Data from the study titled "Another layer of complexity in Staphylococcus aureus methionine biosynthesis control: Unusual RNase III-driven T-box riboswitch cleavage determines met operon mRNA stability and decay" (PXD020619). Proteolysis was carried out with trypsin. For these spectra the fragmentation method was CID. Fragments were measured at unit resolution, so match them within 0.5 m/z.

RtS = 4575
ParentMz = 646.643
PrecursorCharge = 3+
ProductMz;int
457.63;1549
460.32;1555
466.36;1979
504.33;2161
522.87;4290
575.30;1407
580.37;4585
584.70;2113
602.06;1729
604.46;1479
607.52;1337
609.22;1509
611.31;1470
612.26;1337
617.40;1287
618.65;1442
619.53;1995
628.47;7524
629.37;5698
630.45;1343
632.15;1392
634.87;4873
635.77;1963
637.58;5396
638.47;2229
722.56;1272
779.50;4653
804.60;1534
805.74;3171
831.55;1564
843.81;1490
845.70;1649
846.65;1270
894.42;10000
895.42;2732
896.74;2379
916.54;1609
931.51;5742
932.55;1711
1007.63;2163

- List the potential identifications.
  1. KYPEVNAEIDGDDMITK - secure

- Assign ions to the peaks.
  466.36 b(8)++
504.33 y(9)++
522.87 b(9)++
580.37 b(10)++
604.46 y(11)++
607.52 y(5)
609.22 b(11)++
617.40 b(5)
722.56 y(6)
779.50 y(7)
894.42 y(8)
895.42 y(8) isotope
896.74 b(16)++ or y(16)-H2O++
931.51 b(8)
932.55 b(8) isotope
1007.63 y(9)

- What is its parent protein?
  Dihydrolipoyllysine-residue succinyltransferase component of 2-oxoglutarate dehydrogenase complex (odhB, Q99U75), residues 264 to 280.